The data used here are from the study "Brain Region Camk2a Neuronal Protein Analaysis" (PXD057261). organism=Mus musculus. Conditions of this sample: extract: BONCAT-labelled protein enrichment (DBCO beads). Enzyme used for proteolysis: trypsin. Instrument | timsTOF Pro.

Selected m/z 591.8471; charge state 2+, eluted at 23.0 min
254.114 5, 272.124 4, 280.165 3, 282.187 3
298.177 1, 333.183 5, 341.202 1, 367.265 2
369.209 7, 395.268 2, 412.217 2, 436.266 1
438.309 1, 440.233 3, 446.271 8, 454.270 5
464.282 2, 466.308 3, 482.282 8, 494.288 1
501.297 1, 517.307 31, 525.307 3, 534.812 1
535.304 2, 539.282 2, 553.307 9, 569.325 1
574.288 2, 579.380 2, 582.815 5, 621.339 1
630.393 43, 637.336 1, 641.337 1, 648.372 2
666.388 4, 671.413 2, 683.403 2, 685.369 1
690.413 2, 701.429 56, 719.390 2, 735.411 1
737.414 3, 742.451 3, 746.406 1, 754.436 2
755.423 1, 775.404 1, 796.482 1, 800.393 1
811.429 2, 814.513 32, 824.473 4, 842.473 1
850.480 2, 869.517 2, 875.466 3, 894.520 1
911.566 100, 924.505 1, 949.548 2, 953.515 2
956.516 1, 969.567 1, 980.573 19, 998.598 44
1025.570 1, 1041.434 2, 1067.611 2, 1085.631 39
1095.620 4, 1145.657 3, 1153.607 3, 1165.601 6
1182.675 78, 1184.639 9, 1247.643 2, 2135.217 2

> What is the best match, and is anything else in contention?
PSSPLALALSAR (prob. 0.99)

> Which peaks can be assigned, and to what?
254.114 [b3-H2O] | 272.124 [b3] | 280.165 [internal-SPL-H2O] | 298.177 [internal-SPL] | 395.268 [internal-PLAL] | 446.271 [y4] | 517.307 [y5] | 630.393 [y6] | 648.372 [b7-H2O] | 701.429 [y7] | 737.414 [b8] | 814.513 [y8] | 911.566 [y9] | 998.598 [y10] | 1067.611 [y11-H2O] | 1085.631 [y11] | 1182.675 [prec]

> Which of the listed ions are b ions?
b3 and b8.

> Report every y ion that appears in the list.
y4, y5, y6, y7, y8, y9, y10 and y11.

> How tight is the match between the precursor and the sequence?
The deviation from the calculated m/z of 591.8457 is +2.4 ppm.